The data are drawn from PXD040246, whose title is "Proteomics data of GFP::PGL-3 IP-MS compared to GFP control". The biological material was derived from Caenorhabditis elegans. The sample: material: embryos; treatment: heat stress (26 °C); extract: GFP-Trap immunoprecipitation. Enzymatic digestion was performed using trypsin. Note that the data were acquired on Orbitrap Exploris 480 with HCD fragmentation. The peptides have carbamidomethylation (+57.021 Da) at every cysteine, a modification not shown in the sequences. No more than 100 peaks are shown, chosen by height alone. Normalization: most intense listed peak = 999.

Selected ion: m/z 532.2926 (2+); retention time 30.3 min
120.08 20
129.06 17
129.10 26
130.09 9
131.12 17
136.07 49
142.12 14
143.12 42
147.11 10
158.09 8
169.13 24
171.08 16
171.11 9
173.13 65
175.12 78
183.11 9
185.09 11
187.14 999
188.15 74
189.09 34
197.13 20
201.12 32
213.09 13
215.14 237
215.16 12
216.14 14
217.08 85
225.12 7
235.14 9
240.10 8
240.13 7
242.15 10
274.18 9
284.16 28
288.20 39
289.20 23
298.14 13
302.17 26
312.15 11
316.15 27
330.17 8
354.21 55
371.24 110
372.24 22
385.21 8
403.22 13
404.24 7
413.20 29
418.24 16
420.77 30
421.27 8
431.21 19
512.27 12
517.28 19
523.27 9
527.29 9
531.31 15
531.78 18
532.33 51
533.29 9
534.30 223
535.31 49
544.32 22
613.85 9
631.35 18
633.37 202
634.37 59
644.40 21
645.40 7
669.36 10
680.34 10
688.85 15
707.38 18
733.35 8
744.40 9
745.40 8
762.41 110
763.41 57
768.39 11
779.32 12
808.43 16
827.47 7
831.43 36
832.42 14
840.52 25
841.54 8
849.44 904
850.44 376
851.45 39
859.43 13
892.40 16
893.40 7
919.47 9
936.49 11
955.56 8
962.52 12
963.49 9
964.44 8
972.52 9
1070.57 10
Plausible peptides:
  TLSEVYPVR | 99%
Elemental formula: C48H78N12O15
Monoisotopic mass: 1062.5710 Da
Error: -0.3 ppm
Bond coverage: 8 of 8
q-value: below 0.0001
Precursor neutral mass: 1062.571 Da
Order not shown by the fragments: none
Marked peaks: immonium Y at 136.07; y1-NH3 at 158.09; internal LS-CO at 173.13; y1 at 175.12; internal LS-H2O at 183.11; a2 at 187.14; a2 isotope at 188.15; internal SE-CO at 189.09; b2-H2O at 197.13; internal LS at 201.12; b2 at 215.14; b2 isotope at 216.14; internal SE at 217.08; y2 at 274.18; b3-H2O at 284.16; internal SEV-H2O at 298.14; b3 at 302.17; internal LSE-H2O at 312.15; internal SEV at 316.15; internal LSE at 330.17; y3-NH3 at 354.21; y3 at 371.24; y3 isotope at 372.24; b4-H2O at 413.20; b4 at 431.21; b5-H2O at 512.27; y4-NH3 at 517.28; y4 at 534.30; y4 isotope at 535.31; y5 at 633.37; y5 isotope at 634.37; y6-H2O at 744.40; y6 at 762.41; y6 isotope at 763.41; y7-H2O at 831.43; y7-NH3 at 832.42; y7 at 849.44; y7 isotope at 850.44; y7 2nd isotope at 851.45; y8 at 962.52